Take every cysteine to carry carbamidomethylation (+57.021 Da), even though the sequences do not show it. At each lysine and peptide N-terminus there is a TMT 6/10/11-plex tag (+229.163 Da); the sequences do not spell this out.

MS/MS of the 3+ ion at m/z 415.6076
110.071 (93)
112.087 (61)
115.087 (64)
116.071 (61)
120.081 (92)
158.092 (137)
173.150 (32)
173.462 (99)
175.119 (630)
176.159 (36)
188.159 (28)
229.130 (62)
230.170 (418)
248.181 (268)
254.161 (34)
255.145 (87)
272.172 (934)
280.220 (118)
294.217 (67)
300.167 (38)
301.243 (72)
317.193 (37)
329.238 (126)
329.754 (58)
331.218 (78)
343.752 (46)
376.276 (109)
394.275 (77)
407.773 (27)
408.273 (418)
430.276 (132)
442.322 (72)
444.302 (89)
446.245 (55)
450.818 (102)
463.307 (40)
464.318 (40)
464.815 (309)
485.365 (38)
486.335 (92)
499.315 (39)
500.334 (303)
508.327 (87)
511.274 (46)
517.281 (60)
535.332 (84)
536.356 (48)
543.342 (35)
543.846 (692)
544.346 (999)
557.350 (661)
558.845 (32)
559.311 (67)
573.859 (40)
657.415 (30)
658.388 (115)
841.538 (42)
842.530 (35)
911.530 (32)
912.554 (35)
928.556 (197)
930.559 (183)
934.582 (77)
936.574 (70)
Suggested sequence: KVELAAR
How sure: firm, 99%
Lower-ranked matches: n/a
Elemental formula: C50[13C]8H103N13[15N]2O14; Monoisotopic mass: 1243.8018 Da; Mass error: -0.7 ppm; Bonds covered: 6 of 6; Measured neutral mass: 1243.801 Da; Residues whose order the peaks leave open: none
Peak identities: [(175.12, "y1"), (408.27, "b3 2+"), (230.17, "whole tag"), (464.82, "b4 2+"), (500.33, "b5 2+"), (158.09, "y1-NH3"), (430.28, "y4"), (658.39, "y6"), (294.22, "b1 2+"), (229.13, "y2-NH3"), (112.09, "imm. R-NH3"), (343.75, "b2 2+"), (300.17, "y3-NH3"), (317.19, "y3")]

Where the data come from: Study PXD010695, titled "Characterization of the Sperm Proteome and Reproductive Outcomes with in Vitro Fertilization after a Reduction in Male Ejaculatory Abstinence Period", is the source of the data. The sample was prepared from Homo sapiens. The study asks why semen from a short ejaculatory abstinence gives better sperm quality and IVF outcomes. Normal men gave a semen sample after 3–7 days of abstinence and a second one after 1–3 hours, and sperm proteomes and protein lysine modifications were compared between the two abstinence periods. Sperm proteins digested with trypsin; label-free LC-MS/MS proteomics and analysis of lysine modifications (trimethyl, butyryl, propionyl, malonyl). Sample conditions: material: sperm from semen; clinical group: normal. The enzyme used for digestion was trypsin. The fragmentation method was HCD, and the measurements were made on Orbitrap Fusion.